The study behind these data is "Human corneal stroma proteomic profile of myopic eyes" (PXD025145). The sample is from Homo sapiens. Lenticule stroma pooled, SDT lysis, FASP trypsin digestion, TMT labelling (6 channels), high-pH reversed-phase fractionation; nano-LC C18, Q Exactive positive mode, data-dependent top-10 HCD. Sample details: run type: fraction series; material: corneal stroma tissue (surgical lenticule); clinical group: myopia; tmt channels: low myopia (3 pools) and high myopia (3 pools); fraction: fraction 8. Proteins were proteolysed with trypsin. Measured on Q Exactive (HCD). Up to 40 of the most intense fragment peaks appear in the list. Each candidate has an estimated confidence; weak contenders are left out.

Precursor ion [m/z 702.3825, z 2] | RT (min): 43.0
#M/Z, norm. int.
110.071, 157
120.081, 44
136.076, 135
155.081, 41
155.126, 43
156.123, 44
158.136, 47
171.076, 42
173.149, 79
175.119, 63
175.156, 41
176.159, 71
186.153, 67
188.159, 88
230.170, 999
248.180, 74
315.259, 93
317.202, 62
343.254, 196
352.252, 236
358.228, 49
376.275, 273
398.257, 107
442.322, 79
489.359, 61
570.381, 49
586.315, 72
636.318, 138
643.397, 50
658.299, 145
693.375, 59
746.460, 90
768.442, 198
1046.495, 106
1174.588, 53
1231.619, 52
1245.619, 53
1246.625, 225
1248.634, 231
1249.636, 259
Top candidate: (+229.16)-SFGDLQEK(+229.16) and a sodium ion in place of a proton (+21.982 Da), position not fixed by the fragments
Confidence in the match: low
Neutral mass: 1402.750 Da
Fragment assignments:
120.081	imm F
230.170	intact tag
317.202	b(1)
376.275	y(1)
636.318	b(4)
693.375	precursor-H2O 2+
768.442	y(4)